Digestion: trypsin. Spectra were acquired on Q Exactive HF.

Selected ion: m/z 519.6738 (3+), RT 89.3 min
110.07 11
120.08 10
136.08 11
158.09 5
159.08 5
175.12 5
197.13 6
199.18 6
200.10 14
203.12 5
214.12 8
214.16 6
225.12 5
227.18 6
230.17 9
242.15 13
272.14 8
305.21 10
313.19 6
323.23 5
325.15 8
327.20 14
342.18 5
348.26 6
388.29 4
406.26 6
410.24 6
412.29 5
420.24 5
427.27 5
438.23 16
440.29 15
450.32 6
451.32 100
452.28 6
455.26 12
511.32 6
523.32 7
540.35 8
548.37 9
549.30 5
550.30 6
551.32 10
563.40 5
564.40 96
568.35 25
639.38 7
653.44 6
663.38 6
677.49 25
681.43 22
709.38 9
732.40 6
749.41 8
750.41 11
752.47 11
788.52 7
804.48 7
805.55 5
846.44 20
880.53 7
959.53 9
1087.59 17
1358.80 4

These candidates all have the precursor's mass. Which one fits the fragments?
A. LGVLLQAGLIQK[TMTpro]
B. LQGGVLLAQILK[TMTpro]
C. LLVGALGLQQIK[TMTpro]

B, that is, LQGGVLLAQILK[TMTpro]. b and y ions matched: 3 for A, 10 for B and 3 for C.

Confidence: very high, 99%
Annotated peaks: 451.32 [y(1)], 564.40 [y(2)], 677.49 [y(3)], 568.35 [b(6)], 681.43 [b(7)], 438.23 [b(5)-17], 327.20 [int GGVL], 200.10 [int AQ], 242.15 [b(2)], 455.26 [b(5)], 752.47 [b(8)], 305.21 [cleaved tag], 551.32 [b(6)-17], 540.35 [a(6)], 214.12 [int GGV], 788.52 [y(4)-17], 880.53 [b(9)], 313.19 [int LAQ], 653.44 [a(7)], 199.18 [int LL-28], 227.18 [int LL], 214.16 [a(2)], 342.18 [int QGGV], 805.55 [y(4)], 427.27 [a(5)], 225.12 [b(2)-17]